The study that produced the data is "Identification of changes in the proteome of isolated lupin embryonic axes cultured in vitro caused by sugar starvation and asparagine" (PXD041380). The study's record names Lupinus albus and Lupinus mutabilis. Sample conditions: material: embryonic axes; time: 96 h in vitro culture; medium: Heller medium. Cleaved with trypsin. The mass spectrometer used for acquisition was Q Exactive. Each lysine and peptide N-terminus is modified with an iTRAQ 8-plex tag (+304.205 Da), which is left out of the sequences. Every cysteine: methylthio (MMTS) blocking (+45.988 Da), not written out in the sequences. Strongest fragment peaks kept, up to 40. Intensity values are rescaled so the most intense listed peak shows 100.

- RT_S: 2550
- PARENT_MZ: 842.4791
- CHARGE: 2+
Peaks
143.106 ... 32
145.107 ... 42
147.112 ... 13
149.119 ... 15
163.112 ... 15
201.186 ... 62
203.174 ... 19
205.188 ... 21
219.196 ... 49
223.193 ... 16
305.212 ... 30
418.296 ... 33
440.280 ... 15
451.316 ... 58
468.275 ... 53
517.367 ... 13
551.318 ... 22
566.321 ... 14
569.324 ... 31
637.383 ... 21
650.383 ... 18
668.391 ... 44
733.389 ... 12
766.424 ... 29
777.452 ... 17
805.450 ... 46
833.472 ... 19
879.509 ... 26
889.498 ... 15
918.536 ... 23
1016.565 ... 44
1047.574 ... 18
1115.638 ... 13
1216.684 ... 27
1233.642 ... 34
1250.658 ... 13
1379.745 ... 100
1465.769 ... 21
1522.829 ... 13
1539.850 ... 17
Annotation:
y1 +K	451.32
y3 +AD	637.38
y4 +E	766.42
y5 +I	879.51
y6 +H	1016.57
y7 +V	1115.64
y8 +T	1216.68
b1 +Y	468.28
b2 +T	569.32
b3 +V	668.39
b4 +H	805.45
b5 +I	918.54
b6 +E	1047.57
b8 +AD	1233.64
b2-H2O	551.32
b3-H2O	650.38
a1	440.28
a4	777.45
precursor-H2O 2+	833.47
intact tag	305.21
Match: YTVHIEADK
Confidence: very strong
Chemical formula: C62[13C]14H122N18[15N]2O22
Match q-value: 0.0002
Observed mass: 1682.944 Da
Order not shown by the fragments: A7-D8